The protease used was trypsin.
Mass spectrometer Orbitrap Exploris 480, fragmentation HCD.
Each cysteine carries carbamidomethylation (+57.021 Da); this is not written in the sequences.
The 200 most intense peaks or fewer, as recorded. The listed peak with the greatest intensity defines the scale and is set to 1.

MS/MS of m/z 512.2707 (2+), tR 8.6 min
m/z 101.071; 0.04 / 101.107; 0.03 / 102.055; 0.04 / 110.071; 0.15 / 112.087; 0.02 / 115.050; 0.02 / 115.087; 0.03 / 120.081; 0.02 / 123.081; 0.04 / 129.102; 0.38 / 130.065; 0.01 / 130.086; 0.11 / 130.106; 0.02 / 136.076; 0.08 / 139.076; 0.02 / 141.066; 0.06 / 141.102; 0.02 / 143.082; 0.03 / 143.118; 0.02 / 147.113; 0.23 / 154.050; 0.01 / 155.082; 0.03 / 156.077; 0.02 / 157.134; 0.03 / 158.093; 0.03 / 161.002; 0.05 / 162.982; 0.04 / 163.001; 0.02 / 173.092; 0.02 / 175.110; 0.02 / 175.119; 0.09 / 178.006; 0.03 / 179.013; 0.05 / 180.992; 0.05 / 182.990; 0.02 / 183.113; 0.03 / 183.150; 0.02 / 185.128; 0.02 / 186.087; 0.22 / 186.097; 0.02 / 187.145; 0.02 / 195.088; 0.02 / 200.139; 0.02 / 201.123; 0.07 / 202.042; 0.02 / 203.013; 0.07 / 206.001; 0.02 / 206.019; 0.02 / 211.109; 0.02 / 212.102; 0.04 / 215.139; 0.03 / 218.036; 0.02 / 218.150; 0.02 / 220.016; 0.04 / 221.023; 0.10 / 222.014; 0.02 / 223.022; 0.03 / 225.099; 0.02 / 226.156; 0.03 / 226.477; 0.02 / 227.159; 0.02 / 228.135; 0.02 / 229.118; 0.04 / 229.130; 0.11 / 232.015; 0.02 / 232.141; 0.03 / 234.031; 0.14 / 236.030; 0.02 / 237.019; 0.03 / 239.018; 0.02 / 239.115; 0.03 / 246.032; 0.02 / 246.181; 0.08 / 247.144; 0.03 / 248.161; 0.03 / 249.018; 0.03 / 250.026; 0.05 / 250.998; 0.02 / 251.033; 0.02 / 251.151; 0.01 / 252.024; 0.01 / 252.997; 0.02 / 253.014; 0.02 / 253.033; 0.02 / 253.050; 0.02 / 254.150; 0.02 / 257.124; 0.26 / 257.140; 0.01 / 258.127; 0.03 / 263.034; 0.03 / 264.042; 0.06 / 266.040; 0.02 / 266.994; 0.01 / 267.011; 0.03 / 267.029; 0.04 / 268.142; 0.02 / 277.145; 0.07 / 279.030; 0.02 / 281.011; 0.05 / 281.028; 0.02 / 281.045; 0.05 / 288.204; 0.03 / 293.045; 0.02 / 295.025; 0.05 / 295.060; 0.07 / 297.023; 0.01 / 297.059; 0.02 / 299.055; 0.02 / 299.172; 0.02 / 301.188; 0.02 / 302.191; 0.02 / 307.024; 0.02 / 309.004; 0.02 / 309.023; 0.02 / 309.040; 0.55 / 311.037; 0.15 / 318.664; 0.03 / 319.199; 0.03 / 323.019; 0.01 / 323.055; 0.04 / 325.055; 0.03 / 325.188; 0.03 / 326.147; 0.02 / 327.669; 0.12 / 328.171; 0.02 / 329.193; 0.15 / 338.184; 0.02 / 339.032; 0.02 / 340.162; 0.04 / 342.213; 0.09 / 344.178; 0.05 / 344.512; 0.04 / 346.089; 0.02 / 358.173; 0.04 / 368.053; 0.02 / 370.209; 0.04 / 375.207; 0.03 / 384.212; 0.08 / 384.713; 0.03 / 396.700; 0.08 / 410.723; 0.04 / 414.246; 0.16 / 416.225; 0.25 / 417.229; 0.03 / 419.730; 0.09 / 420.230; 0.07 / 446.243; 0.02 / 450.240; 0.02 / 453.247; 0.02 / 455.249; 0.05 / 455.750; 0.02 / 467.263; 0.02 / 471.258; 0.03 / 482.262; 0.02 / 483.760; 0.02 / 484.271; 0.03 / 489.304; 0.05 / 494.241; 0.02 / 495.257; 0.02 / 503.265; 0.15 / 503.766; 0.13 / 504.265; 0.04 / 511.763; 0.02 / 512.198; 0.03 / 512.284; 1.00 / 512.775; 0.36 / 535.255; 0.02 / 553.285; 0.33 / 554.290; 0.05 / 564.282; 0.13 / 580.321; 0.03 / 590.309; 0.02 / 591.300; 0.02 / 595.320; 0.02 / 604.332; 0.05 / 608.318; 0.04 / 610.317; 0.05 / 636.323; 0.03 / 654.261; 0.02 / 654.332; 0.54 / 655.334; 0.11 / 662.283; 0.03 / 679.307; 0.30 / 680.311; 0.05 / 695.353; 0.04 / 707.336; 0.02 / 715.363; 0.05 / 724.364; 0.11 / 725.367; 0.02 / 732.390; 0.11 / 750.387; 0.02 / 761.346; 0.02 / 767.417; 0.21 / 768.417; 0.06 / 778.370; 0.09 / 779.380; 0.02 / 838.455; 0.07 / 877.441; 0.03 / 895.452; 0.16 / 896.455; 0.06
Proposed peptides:
  GGAALTHSPGR: 0.99
Modifications: none
Monoisotopic mass: 1022.5257 Da
Share of listed intensity explained: 35%
Observed mass: 1022.527 Da
Stretches of unproven order: none
Labelled peaks:
mz,ion
110.07,imm. H
112.09,imm. R-NH3
115.05,b2
158.09,a3
175.12,y1
186.09,b3
229.13,a4
232.14,y2
239.12,b4-H2O
257.12,b4
258.13,b4 isotope
268.14,y5-H2O++
277.15,y5++
318.66,y6-H2O++
326.15,THS internal
327.67,y6++
328.17,y6++ isotope
329.19,y3
342.21,a5
370.21,b5
375.21,y7-H2O++
384.21,y7++
384.71,y7++ isotope
396.70,b9++
410.72,y8-H2O++
416.23,y4
417.23,y4 isotope
419.73,y8++
420.23,y8++ isotope
446.24,y9-H2O++
453.25,b6-H2O
455.25,y9++
455.75,y9++ isotope
471.26,b6
483.76,y10++
503.27,precursor-H2O++
503.77,precursor-H2O++ isotope
504.27,precursor-H2O++ 2nd isotope
553.29,y5
554.29,y5 isotope
580.32,a7
590.31,b7-H2O
608.32,b7
636.32,y6-H2O
654.33,y6
655.33,y6 isotope
695.35,b8
750.39,y7-NH3
767.42,y7
768.42,y7 isotope
838.46,y8
Further peaks fit a co-eluting peptide: KYQDSGVVK (2+, m/z 512.28): y1 147.11, y2 246.18, y5 489.30, b4 535.26, y6 604.33, b6 679.31, y7 732.39, b7 778.37, b8 877.44, y8 895.45